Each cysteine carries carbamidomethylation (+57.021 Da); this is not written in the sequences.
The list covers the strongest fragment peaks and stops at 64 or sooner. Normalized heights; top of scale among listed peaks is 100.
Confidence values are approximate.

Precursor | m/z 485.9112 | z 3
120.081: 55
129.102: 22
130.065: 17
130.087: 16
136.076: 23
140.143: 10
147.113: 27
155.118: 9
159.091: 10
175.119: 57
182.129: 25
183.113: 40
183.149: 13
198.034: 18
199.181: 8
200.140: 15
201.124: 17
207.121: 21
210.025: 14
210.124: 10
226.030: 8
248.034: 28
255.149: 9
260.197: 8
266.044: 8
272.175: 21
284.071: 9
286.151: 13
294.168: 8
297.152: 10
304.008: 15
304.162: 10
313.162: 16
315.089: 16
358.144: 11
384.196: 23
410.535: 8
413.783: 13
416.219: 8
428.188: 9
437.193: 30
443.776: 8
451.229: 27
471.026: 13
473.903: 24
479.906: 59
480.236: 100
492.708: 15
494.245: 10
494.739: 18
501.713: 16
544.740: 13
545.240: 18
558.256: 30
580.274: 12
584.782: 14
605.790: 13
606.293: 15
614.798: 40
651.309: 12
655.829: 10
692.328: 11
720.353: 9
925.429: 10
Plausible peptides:
1. QVILEALAEFER and a calcium ion in place of two protons (+37.947 Da), position not fixed by the fragments [highly likely, 90%]
Assignments:
120.081: 55 (imm F)
129.102: 22 (unassigned)
130.065: 17 (unassigned)
130.087: 16 (unassigned)
136.076: 23 (unassigned)
140.143: 10 (unassigned)
147.113: 27 (unassigned)
155.118: 9 (unassigned)
159.091: 10 (unassigned)
175.119: 57 (y1)
182.129: 25 (unassigned)
183.113: 40 (unassigned)
183.149: 13 (unassigned)
198.034: 18 (unassigned)
199.181: 8 (unassigned)
200.140: 15 (a2)
201.124: 17 (unassigned)
207.121: 21 (unassigned)
210.025: 14 (unassigned)
210.124: 10 (b2-H2O)
226.030: 8 (unassigned)
248.034: 28 (unassigned)
255.149: 9 (unassigned)
260.197: 8 (unassigned)
266.044: 8 (unassigned)
272.175: 21 (unassigned)
284.071: 9 (unassigned)
286.151: 13 (y2-H2O)
294.168: 8 (unassigned)
297.152: 10 (unassigned)
304.008: 15 (unassigned)
304.162: 10 (y2)
313.162: 16 (unassigned)
315.089: 16 (unassigned)
358.144: 11 (unassigned)
384.196: 23 (unassigned)
410.535: 8 (unassigned)
413.783: 13 (unassigned)
416.219: 8 (unassigned)
428.188: 9 (unassigned)
437.193: 30 (unassigned)
443.776: 8 (unassigned)
451.229: 27 (y3)
471.026: 13 (unassigned)
473.903: 24 (unassigned)
479.906: 59 (precursor-H2O^3)
480.236: 100 (precursor-NH3^3)
492.708: 15 (y8-H2O^2)
494.245: 10 (unassigned)
494.739: 18 (unassigned)
501.713: 16 (y8^2)
544.740: 13 (unassigned)
545.240: 18 (unassigned)
558.256: 30 (y9^2)
580.274: 12 (y4)
584.782: 14 (unassigned)
605.790: 13 (y10-H2O^2)
606.293: 15 (y10-H2O^2 13C)
614.798: 40 (y10^2)
651.309: 12 (y5)
655.829: 10 (unassigned)
692.328: 11 (b6)
720.353: 9 (unassigned)
925.429: 10 (unassigned)

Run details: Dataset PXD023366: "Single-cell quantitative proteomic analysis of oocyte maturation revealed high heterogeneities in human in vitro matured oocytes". Species: Homo sapiens. The digest was prepared with trypsin. MS2 spectra: HCD, acquired on Q Exactive HF.